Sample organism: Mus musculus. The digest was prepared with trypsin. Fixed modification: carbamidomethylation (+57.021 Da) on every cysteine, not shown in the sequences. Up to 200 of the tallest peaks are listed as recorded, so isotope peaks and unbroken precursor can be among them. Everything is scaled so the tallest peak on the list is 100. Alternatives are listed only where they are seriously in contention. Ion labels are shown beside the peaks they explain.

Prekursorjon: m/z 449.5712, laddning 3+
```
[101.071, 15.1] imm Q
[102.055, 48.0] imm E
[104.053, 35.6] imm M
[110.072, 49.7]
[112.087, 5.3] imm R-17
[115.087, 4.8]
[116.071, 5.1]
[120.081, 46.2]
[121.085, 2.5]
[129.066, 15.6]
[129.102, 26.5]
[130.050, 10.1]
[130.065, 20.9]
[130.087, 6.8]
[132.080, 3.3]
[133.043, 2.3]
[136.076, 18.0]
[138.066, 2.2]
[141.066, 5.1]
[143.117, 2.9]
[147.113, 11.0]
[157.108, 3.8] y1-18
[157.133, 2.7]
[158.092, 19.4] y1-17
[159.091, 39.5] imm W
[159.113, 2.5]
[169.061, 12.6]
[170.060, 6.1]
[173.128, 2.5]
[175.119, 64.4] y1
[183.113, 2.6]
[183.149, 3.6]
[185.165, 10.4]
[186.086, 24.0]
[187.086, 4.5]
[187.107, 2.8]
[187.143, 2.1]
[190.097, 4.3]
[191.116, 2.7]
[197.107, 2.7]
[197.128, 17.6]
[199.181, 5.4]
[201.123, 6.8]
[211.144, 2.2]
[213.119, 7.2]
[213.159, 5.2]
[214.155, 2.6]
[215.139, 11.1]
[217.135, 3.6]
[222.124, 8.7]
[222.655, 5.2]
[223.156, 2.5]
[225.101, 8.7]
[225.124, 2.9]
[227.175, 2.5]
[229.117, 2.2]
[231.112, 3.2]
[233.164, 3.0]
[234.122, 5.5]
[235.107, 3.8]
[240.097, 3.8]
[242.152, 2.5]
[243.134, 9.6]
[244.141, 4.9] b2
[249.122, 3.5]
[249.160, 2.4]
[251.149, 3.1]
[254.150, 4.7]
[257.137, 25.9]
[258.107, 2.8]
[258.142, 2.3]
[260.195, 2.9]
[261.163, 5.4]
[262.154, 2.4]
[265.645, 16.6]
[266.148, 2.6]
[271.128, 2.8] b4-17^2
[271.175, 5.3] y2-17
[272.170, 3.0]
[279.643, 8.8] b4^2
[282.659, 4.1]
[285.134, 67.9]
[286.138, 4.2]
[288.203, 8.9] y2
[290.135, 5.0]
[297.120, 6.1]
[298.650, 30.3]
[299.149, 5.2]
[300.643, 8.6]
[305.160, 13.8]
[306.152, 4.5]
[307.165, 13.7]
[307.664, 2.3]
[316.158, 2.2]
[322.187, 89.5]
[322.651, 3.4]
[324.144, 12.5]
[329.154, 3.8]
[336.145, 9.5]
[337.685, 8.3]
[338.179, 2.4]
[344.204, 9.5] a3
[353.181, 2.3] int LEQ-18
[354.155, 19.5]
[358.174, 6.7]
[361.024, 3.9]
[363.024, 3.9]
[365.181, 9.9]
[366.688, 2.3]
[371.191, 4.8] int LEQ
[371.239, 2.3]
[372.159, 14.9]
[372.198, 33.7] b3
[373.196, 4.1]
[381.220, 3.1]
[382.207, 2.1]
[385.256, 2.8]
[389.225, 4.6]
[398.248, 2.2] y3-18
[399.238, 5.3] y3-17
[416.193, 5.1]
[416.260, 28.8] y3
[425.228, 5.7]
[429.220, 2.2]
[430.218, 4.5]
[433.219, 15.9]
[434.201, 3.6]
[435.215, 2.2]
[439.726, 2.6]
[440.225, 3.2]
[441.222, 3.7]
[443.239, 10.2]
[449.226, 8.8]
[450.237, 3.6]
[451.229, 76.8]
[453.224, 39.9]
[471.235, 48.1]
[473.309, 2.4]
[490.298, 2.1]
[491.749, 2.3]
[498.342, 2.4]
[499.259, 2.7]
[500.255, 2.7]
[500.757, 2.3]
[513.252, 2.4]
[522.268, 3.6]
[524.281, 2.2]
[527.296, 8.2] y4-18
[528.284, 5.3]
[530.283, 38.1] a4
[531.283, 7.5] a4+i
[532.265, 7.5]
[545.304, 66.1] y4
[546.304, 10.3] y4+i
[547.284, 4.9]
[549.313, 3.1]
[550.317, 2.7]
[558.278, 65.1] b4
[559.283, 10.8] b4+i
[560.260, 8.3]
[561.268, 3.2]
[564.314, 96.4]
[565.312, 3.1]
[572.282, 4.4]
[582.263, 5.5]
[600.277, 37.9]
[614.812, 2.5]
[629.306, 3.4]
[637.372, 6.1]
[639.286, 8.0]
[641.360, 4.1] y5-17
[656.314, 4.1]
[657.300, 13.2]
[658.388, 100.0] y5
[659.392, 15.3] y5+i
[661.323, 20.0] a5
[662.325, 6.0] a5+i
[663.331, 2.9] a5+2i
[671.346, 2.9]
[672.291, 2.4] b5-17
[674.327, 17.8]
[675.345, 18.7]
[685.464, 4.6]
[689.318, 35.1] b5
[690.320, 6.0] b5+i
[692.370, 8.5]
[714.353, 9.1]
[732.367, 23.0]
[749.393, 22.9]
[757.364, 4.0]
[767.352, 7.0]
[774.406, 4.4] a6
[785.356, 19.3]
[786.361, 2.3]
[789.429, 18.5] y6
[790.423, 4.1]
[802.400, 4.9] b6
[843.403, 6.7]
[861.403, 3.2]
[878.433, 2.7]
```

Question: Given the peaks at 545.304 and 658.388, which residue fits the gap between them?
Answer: It works out to 113.084, which fits leucine or isoleucine (L/I) (residue mass 113.084).

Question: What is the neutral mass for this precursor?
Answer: 1345.692 Da, found by subtracting 1.00728 from the m/z and multiplying the difference by 3.

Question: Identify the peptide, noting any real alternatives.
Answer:
1. RSQWMLEQLR, firm
Probable second peptide in the scan: HFSVEGQLEFR, 3+, precursor 450.23. Ions: 285.134 -> b2, 322.187 -> y2, 451.229 -> y3, 471.235 -> b4, 564.314 -> y4, 600.277 -> b5, 657.300 -> b6, 692.370 -> y5, 749.393 -> y6, 785.356 -> b7, 878.433 -> y7